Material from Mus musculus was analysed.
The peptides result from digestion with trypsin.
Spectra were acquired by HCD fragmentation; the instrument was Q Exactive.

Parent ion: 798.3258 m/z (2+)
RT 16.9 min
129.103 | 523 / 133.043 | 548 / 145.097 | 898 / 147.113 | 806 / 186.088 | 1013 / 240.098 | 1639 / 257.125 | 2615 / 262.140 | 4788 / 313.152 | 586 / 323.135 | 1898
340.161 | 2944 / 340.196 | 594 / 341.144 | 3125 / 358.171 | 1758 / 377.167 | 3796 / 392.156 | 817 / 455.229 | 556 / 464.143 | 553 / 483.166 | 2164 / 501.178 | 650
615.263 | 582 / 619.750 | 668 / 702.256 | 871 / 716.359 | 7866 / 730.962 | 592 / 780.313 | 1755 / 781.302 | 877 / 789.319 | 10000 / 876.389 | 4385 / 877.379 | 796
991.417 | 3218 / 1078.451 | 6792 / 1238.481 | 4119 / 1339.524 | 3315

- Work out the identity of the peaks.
  y1: 147.113
y2: 262.140
y3: 377.167
y5: 716.359
y6: 876.389
y7: 991.417
y8: 1078.451
y9: 1238.481
y9(2+): 619.750
y10: 1339.524
b2: 186.088
b3: 257.125
b4: 358.171
y1-H2O: 129.103
b3-NH3: 240.098
b4-H2O: 340.161
b4-NH3: 341.144
b5-NH3: 501.178
b7-H2O: 702.256
prec-H2O(2+): 789.319
internal-PK(gg): 340.196
internal-PK(gg)D: 455.229
internal-TC(cam)SD: 464.143
immonium C(cam): 133.043

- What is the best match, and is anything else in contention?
  QGATC(cam)SDC(cam)PK(gg)DDK (99%)

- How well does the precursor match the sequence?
  The expected m/z is 798.3249, making the error +1.2 ppm.

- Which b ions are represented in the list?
  b2, b3 and b4.